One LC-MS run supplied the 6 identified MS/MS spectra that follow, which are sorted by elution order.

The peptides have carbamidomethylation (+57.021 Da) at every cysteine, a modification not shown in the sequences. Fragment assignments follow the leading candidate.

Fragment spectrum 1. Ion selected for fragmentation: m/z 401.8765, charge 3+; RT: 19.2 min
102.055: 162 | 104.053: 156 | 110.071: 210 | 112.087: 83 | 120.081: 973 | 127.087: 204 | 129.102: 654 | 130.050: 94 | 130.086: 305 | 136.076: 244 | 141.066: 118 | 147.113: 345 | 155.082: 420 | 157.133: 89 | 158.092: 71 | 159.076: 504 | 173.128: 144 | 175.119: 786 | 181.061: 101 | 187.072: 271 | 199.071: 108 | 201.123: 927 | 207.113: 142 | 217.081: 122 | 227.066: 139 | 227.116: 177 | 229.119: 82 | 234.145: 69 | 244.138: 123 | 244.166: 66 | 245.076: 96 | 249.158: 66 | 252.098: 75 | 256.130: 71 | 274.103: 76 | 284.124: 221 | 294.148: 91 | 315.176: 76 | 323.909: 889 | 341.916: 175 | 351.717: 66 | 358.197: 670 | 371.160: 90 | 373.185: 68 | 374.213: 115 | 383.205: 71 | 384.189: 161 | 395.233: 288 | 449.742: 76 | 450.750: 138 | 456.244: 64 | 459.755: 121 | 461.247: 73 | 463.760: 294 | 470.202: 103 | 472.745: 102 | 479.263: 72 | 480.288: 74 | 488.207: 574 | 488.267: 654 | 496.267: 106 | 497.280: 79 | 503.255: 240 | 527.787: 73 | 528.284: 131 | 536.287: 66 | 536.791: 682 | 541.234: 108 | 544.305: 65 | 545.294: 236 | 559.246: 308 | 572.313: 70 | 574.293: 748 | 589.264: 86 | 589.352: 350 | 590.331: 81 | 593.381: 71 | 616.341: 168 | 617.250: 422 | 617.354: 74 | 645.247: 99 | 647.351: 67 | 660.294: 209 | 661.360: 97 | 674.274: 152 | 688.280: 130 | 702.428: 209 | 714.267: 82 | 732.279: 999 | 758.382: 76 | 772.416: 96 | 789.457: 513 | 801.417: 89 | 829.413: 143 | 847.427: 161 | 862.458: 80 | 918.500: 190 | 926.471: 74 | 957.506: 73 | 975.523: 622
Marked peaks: 102.055 = E immonium, 104.053 = M immonium, 112.087 = R-NH3 immonium, 129.102 = y1-H2O, 130.086 = y1-NH3, 147.113 = y1, 201.123 = y2-NH3, 274.103 = GES internal, 284.124 = PGE internal, 315.176 = SRA internal, 351.717 = y7++, 358.197 = y11+++, 395.233 = y8++, 450.750 = y9-H2O++, 459.755 = y9++, 479.263 = y10-H2O++, 488.267 = y10++, 527.787 = y11-H2O++, 528.284 = y11-NH3++, 536.791 = y11++, 572.313 = y6-NH3, 702.428 = y7, 789.457 = y8, 918.500 = y9, 957.506 = y10-H2O, 975.523 = y10
Sequence: MPGESLSRAGAK (prob. 99%)
Elemental formula: C49H86N16O17S
Monoisotopic mass: 1202.6078 Da
Explained intensity: 35%
Precursor neutral mass: 1202.608 Da

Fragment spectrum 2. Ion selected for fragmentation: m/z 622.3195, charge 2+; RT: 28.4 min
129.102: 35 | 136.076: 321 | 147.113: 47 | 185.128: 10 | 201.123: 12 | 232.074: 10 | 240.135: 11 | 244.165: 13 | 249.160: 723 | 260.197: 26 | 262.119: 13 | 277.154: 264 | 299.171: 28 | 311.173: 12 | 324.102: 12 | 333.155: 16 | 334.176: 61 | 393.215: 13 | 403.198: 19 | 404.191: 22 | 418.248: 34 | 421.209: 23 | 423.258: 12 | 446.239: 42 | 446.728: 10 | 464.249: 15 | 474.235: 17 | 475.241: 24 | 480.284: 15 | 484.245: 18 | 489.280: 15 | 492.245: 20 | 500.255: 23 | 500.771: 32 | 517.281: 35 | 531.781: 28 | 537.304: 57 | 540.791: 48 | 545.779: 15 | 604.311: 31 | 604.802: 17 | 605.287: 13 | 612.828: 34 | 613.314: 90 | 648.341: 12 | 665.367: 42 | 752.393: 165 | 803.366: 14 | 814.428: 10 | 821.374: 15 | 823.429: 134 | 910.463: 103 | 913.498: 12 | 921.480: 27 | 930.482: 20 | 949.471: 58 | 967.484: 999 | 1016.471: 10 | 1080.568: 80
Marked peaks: 129.102 = y1-H2O, 136.076 = Y immonium, 147.113 = y1, 249.160 = a2, 260.197 = y2, 277.154 = b2, 334.176 = b3, 393.215 = a4, 403.198 = b4-H2O, 421.209 = b4, 423.258 = y3, 446.728 = y9-H2O++, 464.249 = a5, 474.235 = b5-H2O, 475.241 = y10-H2O++, 480.284 = y4, 484.245 = y10++, 492.245 = b5, 531.781 = y11-H2O++, 537.304 = y5, 540.791 = y11++, 613.314 = p-H2O++, 648.341 = y6-NH3, 665.367 = y6, 752.393 = y7, 803.366 = b9-H2O, 821.374 = b9, 823.429 = y8, 910.463 = y9, 949.471 = y10-H2O, 967.484 = y10, 1080.568 = y11
Sequence: YLGSASQGGYLK (prob. 99%)
Elemental formula: C56H86N14O18
Monoisotopic mass: 1242.6245 Da
Explained intensity: 87%
Precursor neutral mass: 1242.624 Da

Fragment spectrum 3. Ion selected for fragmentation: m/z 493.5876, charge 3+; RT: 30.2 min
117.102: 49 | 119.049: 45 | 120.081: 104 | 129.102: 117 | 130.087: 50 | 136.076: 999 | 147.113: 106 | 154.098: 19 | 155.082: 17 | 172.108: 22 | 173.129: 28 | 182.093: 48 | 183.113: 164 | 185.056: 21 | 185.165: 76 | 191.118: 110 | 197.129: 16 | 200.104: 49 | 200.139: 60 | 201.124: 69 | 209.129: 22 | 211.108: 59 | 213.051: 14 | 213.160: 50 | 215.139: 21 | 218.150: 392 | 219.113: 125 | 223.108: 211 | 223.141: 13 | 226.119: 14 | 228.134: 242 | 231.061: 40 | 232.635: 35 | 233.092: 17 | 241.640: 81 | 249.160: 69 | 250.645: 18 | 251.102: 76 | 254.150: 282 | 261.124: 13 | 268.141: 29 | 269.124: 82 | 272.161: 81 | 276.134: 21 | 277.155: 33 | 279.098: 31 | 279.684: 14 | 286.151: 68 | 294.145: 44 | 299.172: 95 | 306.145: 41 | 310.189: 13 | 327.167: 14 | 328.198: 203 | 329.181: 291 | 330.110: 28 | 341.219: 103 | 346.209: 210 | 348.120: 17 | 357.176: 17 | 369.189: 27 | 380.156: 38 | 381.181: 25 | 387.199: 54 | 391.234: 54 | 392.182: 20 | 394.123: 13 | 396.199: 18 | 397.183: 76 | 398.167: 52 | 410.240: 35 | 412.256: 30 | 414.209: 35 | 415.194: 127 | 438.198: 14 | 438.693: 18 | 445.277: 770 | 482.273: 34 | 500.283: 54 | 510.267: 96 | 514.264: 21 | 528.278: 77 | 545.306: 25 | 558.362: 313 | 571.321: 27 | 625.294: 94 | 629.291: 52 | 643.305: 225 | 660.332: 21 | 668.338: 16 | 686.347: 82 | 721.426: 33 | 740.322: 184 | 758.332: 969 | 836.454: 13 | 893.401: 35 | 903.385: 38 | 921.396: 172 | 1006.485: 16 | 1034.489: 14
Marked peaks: 129.102 = y1-H2O, 130.087 = y1-NH3, 136.076 = Y immonium, 147.113 = y1, 172.108 = QA-CO internal, 185.165 = IV-CO internal, 200.104 = QA internal, 200.139 = y2-H2O, 201.124 = y2-NH3, 213.160 = IV internal, 218.150 = y2, 223.141 = y4++, 228.134 = VQ internal, 231.061 = DD internal, 249.160 = YI-CO internal, 251.102 = DY-CO internal, 268.141 = b2-H2O, 269.124 = b2-NH3, 277.155 = YI internal, 279.098 = DY internal, 279.684 = y5++, 286.151 = b2, 299.172 = VQA internal, 328.198 = y3-H2O, 329.181 = y3-NH3, 341.219 = IVQ internal, 346.209 = y3, 387.199 = a3, 392.182 = DYI internal, 394.123 = DDY internal, 397.183 = b3-H2O, 398.167 = b3-NH3, 412.256 = IVQA internal, 415.194 = b3, 445.277 = y4, 500.283 = a4, 510.267 = b4-H2O, 514.264 = REID internal, 528.278 = b4, 558.362 = y5, 625.294 = b5-H2O, 643.305 = b5, 721.426 = y6, 740.322 = b6-H2O, 758.332 = b6, 836.454 = y7, 893.401 = a7, 903.385 = b7-H2O, 921.396 = b7, 1006.485 = a8, 1034.489 = b8
Sequence: EREIDDYIVQAK (prob. 99%)
Elemental formula: C64H103N17O23
Monoisotopic mass: 1477.7413 Da
Explained intensity: 75%
Precursor neutral mass: 1477.741 Da

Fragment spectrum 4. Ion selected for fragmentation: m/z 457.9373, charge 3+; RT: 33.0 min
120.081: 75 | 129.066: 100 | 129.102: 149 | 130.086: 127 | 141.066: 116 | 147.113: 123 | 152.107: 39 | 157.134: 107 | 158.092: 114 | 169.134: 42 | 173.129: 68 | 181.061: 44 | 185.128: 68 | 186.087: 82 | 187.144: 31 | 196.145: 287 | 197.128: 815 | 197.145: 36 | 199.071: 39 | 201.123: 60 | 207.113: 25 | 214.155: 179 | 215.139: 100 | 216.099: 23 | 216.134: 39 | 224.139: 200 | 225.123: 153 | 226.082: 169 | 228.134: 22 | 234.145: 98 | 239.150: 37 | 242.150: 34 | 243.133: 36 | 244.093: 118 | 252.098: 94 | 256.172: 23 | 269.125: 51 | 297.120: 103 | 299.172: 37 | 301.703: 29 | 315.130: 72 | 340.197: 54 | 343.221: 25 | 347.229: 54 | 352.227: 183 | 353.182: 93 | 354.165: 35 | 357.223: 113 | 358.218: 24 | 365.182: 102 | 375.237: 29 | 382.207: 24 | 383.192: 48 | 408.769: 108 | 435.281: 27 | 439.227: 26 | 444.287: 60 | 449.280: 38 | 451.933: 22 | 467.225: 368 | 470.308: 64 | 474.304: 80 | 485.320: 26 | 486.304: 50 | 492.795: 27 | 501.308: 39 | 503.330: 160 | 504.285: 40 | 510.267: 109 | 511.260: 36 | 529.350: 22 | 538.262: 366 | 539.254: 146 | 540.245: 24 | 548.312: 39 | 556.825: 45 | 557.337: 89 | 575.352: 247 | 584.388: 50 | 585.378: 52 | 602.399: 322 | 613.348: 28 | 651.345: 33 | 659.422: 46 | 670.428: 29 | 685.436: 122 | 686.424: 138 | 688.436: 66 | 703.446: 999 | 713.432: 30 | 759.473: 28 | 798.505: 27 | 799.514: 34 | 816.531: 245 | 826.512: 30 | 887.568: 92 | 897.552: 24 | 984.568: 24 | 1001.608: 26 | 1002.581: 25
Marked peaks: 129.102 = y1-H2O, 130.086 = y1-NH3, 147.113 = y1, 157.134 = AL-CO internal, 158.092 = NA-CO internal, 173.129 = TV-CO internal, 185.128 = AL internal, 186.087 = NA internal, 187.144 = LT-CO internal, 197.128 = LT-H2O internal, 201.123 = TV internal, 214.155 = a2, 215.139 = LT internal, 216.099 = EN-CO internal, 216.134 = y2-H2O, 224.139 = b2-H2O, 225.123 = b2-NH3, 226.082 = EN-H2O internal, 234.145 = y2, 242.150 = b2, 243.133 = LE internal, 244.093 = EN internal, 297.120 = ENA-H2O internal, 299.172 = NAL internal, 301.703 = y5++, 315.130 = ENA internal, 343.221 = y6-H2O++, 347.229 = y3, 352.227 = y6++, 353.182 = b3-H2O, 354.165 = b3-NH3, 357.223 = TVR internal, 408.769 = y7++, 435.281 = y8-H2O++, 444.287 = y8++, 451.933 = p-H2O+++, 467.225 = b4-H2O, 470.308 = LTVR internal, 485.320 = y4-H2O, 486.304 = y4-NH3, 492.795 = y9-NH3++, 501.308 = y9++, 503.330 = y4, 504.285 = b9-H2O++, 538.262 = b5-H2O, 556.825 = y10-H2O++, 584.388 = y5-H2O, 585.378 = y5-NH3, 602.399 = y5, 613.348 = b11++, 651.345 = b6-H2O, 685.436 = y6-H2O, 686.424 = y6-NH3, 703.446 = y6, 816.531 = y7, 887.568 = y8, 1001.608 = y9
Sequence: QLENALTVRLSK (prob. 99%)
Elemental formula: C59H106N18O19
Monoisotopic mass: 1370.7882 Da
Explained intensity: 74%
Precursor neutral mass: 1370.790 Da

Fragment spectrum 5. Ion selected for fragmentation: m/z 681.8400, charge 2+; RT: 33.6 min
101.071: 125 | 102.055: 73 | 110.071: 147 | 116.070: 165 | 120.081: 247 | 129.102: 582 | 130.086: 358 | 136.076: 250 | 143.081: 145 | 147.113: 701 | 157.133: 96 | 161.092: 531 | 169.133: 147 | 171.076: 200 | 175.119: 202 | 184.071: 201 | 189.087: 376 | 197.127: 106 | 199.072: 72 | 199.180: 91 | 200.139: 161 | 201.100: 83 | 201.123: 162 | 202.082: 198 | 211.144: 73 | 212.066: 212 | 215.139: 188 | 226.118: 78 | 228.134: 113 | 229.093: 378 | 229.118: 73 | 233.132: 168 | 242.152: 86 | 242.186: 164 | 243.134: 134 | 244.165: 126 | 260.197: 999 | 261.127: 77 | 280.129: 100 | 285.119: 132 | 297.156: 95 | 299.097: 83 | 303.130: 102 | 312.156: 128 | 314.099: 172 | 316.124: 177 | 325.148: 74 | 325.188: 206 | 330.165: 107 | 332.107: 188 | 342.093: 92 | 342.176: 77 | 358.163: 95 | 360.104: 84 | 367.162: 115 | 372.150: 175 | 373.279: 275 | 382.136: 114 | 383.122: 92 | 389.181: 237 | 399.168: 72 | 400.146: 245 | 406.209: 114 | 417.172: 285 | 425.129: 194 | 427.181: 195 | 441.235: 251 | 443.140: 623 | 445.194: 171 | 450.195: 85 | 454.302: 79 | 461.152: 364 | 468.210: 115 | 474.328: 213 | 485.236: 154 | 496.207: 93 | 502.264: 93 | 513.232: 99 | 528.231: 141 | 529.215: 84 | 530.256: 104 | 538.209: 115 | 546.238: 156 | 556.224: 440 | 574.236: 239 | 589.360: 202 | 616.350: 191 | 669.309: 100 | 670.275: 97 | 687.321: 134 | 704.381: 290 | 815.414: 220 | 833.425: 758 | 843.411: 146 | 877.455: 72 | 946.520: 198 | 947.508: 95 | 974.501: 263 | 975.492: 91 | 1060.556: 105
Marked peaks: 102.055 = E immonium, 129.102 = y1-H2O, 130.086 = y1-NH3, 147.113 = y1, 161.092 = a2, 171.076 = b2-H2O, 189.087 = b2, 242.186 = y2-H2O, 260.197 = y2, 285.119 = b3-H2O, 303.130 = b3, 312.156 = DTI-H2O internal, 314.099 = DDT-H2O internal, 316.124 = SNN internal, 330.165 = DTI internal, 332.107 = DDT internal, 342.093 = EDD-H2O internal, 342.176 = NNI internal, 358.163 = IED internal, 360.104 = EDD internal, 373.279 = y3, 389.181 = a4, 400.146 = b4-NH3, 417.172 = b4, 445.194 = DDTI internal, 461.152 = EDDT internal, 474.328 = y4, 502.264 = a5, 513.232 = b5-NH3, 530.256 = b5, 589.360 = y5, 704.381 = y6, 815.414 = y7-H2O, 833.425 = y7, 1060.556 = y9
Sequence: TSNNIEDDTILK (prob. 99%)
Elemental formula: C56H95N15O24
Monoisotopic mass: 1361.6674 Da
Explained intensity: 48%
Precursor neutral mass: 1361.665 Da

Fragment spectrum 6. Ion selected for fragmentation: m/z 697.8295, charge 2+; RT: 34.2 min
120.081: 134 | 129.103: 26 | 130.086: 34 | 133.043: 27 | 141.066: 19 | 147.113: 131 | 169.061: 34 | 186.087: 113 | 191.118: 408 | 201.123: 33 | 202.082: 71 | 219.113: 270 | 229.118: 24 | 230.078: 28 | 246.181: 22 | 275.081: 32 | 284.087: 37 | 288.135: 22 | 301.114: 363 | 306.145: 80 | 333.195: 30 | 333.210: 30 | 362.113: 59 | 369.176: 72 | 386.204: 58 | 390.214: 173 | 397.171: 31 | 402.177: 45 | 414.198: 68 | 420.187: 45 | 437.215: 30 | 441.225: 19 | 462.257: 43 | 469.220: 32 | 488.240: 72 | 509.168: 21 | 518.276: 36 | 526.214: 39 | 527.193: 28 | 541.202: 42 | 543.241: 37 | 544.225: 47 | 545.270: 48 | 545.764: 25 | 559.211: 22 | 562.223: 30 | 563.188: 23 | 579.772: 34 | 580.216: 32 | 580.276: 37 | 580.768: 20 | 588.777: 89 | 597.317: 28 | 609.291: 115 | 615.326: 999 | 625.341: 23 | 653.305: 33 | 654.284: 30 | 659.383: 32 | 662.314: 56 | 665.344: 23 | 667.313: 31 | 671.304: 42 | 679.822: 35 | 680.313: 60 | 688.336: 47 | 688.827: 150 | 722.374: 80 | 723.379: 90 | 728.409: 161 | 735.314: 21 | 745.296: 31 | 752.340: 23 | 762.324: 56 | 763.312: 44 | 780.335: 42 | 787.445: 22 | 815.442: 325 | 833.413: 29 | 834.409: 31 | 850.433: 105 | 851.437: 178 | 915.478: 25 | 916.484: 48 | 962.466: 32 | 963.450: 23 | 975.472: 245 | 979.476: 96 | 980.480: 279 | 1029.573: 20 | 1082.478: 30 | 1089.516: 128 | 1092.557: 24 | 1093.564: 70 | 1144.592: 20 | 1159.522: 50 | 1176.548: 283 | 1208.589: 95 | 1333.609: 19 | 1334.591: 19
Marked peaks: 120.081 = F immonium, 129.103 = y1-H2O, 130.086 = y1-NH3, 133.043 = C(cam) immonium, 147.113 = y1, 186.087 = QG internal, 191.118 = a2, 201.123 = SL internal, 202.082 = SN internal, 219.113 = b2, 275.081 = NC internal, 288.135 = b3-H2O, 306.145 = b3, 333.195 = y2, 362.113 = SNC internal, 390.214 = y3, 402.177 = b4-H2O, 420.187 = b4, 469.220 = PQGW internal, 488.240 = y8++, 518.276 = y4, 563.188 = b5-NH3, 579.772 = y10-H2O++, 580.216 = b5, 580.276 = y10-H2O++ iso1, 588.777 = y10++, 615.326 = y5, 653.305 = y11-H2O++, 662.314 = y11++, 688.827 = p-H2O++, 728.409 = y6, 752.340 = a7, 762.324 = b7-H2O, 763.312 = b7-NH3, 780.335 = b7, 815.442 = y7, 975.472 = y8, 1089.516 = y9, 1159.522 = y10-NH3, 1176.548 = y10
Sequence: AFSNCSLPQGWK (prob. 99%)
Elemental formula: C62H91N17O18S
Monoisotopic mass: 1393.6449 Da
Explained intensity: 60%
Precursor neutral mass: 1393.644 Da

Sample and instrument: Experimental condition: run type: standard. Peptides were fragmented with HCD. Origin: chemical peptide synthesis.